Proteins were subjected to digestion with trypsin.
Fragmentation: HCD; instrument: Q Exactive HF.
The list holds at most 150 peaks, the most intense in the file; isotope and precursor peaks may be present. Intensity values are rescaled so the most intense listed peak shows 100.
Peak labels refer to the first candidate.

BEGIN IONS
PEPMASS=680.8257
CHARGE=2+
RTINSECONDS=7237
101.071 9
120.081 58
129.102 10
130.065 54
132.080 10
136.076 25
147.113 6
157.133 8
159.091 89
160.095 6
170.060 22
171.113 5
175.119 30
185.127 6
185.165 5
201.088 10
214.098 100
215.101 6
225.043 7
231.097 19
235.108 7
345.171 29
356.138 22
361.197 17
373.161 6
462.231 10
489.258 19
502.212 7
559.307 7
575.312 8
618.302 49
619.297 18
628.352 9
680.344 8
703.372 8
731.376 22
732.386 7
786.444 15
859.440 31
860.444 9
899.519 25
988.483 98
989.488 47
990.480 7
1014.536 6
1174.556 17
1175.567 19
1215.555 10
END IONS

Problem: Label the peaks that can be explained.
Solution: 101.071 -> immonium Q, 159.091 -> immonium W, 160.095 -> immonium W M+1, 175.119 -> y1, 345.171 -> a2, 361.197 -> y2, 373.161 -> b2, 489.258 -> y3, 502.212 -> b3, 618.302 -> y4, 731.376 -> y5, 859.440 -> y6, 860.444 -> y6 M+1, 988.483 -> y7, 989.488 -> y7 M+1, 1174.556 -> y8, 1175.567 -> y8 M+1

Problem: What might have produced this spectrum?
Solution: WWEQIEQWR, probability 99%

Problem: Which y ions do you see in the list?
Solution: y1, y2, y3, y4, y5, y6, y7 and y8.

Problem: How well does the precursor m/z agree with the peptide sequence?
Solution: Calculation gives m/z 680.8253, hence an error of +0.6 ppm.